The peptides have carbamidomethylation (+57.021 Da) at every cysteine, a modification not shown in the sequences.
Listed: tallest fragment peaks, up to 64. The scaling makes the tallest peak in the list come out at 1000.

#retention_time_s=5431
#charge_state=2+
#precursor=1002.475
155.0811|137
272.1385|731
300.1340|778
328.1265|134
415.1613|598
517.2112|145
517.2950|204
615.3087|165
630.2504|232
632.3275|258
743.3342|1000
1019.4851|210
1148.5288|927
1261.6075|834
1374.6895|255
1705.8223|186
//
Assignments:
mz,ion
517.2950,y4
632.3275,y5
1019.4851,y8
1148.5288,y9
1261.6075,y10
1374.6895,y11
300.1340,b2
415.1613,b3
630.2504,b5
743.3342,b6
272.1385,a2
Top candidate: [Delta:H(2)C(2)]-SWDTNLIECNLDQELK - 85%
Calculated monoisotopic mass: 2002.9306 Da | Bond coverage: 8 of 15 | Precursor neutral mass: 2002.935 Da

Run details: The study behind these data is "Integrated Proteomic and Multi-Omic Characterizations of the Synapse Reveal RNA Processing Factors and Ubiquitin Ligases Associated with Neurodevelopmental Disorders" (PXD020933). Species in the dataset: Homo sapiens and Mus musculus. Experimental condition: strain: hiPSC-derived induced neurons; material: induced neurons; time: 3 weeks; extract: postsynaptic density fraction. The peptides come from proteins digested with trypsin. Recorded with HCD fragmentation (instrument: Q Exactive).